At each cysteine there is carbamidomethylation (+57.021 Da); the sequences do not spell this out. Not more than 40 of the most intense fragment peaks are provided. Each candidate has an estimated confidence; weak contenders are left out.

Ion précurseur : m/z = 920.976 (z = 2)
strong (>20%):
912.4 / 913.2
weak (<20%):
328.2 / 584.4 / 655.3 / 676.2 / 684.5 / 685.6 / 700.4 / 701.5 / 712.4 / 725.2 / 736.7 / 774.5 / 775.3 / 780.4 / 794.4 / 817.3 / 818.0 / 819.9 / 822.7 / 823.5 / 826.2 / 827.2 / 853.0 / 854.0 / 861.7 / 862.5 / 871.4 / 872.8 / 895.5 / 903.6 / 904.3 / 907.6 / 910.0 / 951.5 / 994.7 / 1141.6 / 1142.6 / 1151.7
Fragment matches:
  328.2 y3
  780.4 y7
  895.5 y8
  994.7 y9
  1141.6 y10
  700.4 b6
  826.2 b14 2+
  861.7 b15 2+
  584.4 b5-NH3
  912.4 parent-H2O 2+
  1142.6 y10 M+1
Match: QKTENVFVDEPLIHAT [90%]
PTMs: none; Monoisotopic mass: 1839.9367 Da; Intensity explained: 36%; Backbone bonds with an ion: 7 of 15; Observed mass: 1839.937 Da; Peptide ends: one end was not made by the enzyme; Order not shown by the fragments: Q1-V6, E10-I13

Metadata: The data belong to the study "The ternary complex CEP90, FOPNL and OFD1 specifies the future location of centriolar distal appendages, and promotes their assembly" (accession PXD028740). The sample was obtained from Homo sapiens. The sample: strain: HEK293 Flp-In T-REx; material: centrosome-nucleus complexes; extract: streptavidin pull-down (BioID). The protease here was trypsin. Mass spectrometer Orbitrap Fusion, fragmentation CID. Expect fragment mass errors of up to 0.5 m/z.